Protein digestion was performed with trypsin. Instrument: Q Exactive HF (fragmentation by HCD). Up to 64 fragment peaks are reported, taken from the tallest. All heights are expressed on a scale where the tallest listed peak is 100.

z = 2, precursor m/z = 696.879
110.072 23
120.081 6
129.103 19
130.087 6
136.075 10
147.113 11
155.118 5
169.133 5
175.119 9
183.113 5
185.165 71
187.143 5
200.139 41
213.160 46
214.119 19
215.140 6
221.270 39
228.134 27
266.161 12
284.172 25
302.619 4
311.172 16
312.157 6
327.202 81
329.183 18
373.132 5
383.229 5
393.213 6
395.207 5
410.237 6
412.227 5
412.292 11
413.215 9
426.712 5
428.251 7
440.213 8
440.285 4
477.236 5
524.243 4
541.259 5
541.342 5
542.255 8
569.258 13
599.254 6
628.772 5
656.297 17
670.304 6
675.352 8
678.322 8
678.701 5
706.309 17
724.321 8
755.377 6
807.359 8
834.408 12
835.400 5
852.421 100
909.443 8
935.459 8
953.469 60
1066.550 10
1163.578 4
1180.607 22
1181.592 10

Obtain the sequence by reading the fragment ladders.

The neutral mass of the precursor (m/z 696.879, 2+) is 1391.743 Da.

y series (read from the C-terminus; start 19.018, water plus a proton):
y1 147.113: +128.095 = K
y2 284.172: +137.059 = H
y3 413.215: +129.043 = E
y4 542.255: +129.040 = E
y5 656.297: +114.042 = N
y6 755.377: +99.080 = V
y7 852.421: +97.044 = P
y8 953.469: +101.048 = T
y9 1066.550: +113.081 = L/I
y10 1180.607: +114.057 = N
From: last y ion; to: whole peptide (MH+); difference: 212.14 = a gap consistent with L/I + V

b ions, from the N-terminus, starting at a proton (1.007):
b2 213.160: +212.153 = a gap consistent with L/I + V
b3 327.202: +114.042 = N
b4 440.285: +113.083 = L/I
b5 541.342: +101.057 = T

So far the sequence reads [212.153 Da]NLTPVNEEHK, with masses in place of the unread parts. Any L could be I.

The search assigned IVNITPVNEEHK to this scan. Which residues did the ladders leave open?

212.153 Da is IV, whose residues add up to 212.152.
The peptide's calculated mass is 1391.741 Da.

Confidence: 0.99
Peak labels: y1 147.11, y2 284.17, y3 413.22, y4 542.26, y5 656.30, y6 755.38, y7 852.42, y7(2+) 426.71, y8 953.47, y8(2+) 477.24, y9 1066.55, y10 1180.61, b2 213.16, b3 327.20, b4 440.29, b5 541.34, y1-18 129.10, y1-17 130.09, y2-18 266.16, y3-18 395.21, y4-18 524.24, y7-18 834.41, y7-17 835.40, y8-18 935.46, y10-17 1163.58, a2 185.17, a4 412.29, int(IT-28) 187.14, int(NI-28) 200.14, int(VN) 214.12, int(IT) 215.14, int(NI) 228.13, int(PVN) 311.17, int(NIT) 329.18, int(NEE) 373.13, int(VNIT) 428.25, int(PVNE) 440.21, int(PVNEE) 569.26, H immonium 110.07